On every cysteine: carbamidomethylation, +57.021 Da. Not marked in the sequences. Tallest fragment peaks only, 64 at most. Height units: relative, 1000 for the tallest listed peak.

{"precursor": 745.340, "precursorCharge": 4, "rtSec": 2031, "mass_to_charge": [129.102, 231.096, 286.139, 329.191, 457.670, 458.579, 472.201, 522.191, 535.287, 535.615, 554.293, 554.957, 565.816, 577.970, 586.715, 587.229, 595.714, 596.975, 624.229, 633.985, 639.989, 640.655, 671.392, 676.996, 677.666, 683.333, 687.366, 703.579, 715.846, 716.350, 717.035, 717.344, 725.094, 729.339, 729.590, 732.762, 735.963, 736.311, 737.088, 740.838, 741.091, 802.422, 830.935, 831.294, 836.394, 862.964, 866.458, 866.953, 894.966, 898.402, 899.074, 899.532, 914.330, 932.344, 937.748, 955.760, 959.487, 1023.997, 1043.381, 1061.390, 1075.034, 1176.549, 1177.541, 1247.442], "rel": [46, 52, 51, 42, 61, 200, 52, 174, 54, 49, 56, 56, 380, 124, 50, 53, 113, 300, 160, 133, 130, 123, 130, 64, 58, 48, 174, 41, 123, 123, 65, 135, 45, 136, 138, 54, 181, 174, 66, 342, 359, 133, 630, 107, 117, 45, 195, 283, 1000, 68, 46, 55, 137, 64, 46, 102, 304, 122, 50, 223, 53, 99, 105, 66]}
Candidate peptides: {"IGDGEDDETEEGAGDM[Oxidation]SQVKPVLSKAER": "90%"}
Modifications: oxidation on M16
Calculated monoisotopic mass: 2977.3459 Da
Intensity explained: 63%
Cleavages seen: 13 of 27
From protein: C-Jun-amino-terminal kinase-interacting protein 3 (MAPK8IP3, Q9UPT6)
Protein positions: 1296-1323
Organism: Homo sapiens
Measured neutral mass: 2977.331 Da
Residues the ladder does not order: G2-D3, G4-E5, D7-E8, D15-M16, S17-K20, P21-R28
Ion assignments: 231.096 is internal-ET, 286.139 is b3, 472.201 is b5, 535.287 is y14(3+), 554.293 is y15(3+), 577.970 is y16(3+), 587.229 is b6, 596.975 is y17(3+), 639.989 is y18(3+), 671.392 is y12(2+), 729.339 is p-CH4SO(4+), 729.590 is p-CH4SO(4+) iso1, 740.838 is p-H2O(4+), 741.091 is p-NH3(4+), 802.422 is y14(2+), 830.935 is y15(2+), 831.294 is b8, 836.394 is y23(3+), 862.964 is y17-CH4SO(2+), 866.458 is y16(2+), 866.953 is y16(2+) iso1, 894.966 is y17(2+), 898.402 is y25(3+), 899.532 is y8, 914.330 is b9-H2O, 932.344 is b9, 955.760 is y27(3+), 959.487 is y18(2+), 1023.997 is y19(2+), 1043.381 is b10-H2O, 1061.390 is b10, 1247.442 is b12

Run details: The sample was obtained from Homo sapiens. The peptides result from digestion with trypsin. Which fragmentation method? HCD.